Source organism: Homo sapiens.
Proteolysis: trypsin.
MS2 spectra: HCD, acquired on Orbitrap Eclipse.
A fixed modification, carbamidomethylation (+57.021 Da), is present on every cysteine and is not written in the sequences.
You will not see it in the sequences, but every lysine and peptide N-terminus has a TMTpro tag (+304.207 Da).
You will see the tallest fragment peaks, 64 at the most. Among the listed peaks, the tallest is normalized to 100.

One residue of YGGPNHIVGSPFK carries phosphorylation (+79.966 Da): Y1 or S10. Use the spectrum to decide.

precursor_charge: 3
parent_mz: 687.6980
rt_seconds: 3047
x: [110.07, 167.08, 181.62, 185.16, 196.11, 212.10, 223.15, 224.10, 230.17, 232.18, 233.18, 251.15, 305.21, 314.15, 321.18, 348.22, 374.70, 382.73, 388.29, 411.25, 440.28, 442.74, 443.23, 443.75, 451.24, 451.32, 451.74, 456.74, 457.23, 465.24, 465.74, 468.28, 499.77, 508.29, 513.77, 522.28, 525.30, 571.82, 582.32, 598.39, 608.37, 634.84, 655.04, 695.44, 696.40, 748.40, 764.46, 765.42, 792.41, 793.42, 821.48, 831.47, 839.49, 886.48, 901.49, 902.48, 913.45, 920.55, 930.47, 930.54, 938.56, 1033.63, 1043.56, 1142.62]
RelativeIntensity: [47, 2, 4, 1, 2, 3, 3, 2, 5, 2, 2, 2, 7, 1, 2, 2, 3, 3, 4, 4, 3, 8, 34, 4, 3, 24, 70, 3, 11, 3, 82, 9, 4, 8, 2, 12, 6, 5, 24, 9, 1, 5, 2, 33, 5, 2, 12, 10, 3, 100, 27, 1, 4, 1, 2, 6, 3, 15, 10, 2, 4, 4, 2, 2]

YGGPNHIVGS(ph)PFK, with S10 as the site. The site that agrees with b6^2 at 465.74, b3 at 582.32 and b5 at 793.42 is S10 and not Y1.

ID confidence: firm
Peak annotations:
110.07,Imm-H
212.10,int(PN)
223.15,int(HI-CO)
251.15,int(HI)
305.21,tag ion
348.22,y3^2
382.73,y4-H3PO4^2
411.25,y5-H3PO4^2
440.28,a1
451.32,y1
456.74,b6-H2O^2
457.23,b6-NH3^2
465.74,b6^2
468.28,b1
513.77,b7-NH3^2
522.28,b7^2
525.30,b2
571.82,b8^2
582.32,b3
598.39,y2
634.84,y8^2
655.04,parent-H3PO4^3
695.44,y3
764.46,y4-H3PO4
765.42,a5
793.42,b5
821.48,y5-H3PO4
902.48,a6
913.45,b6-NH3
920.55,y6-H3PO4
930.47,b6
1033.63,y7-H3PO4
1043.56,b7
1142.62,b8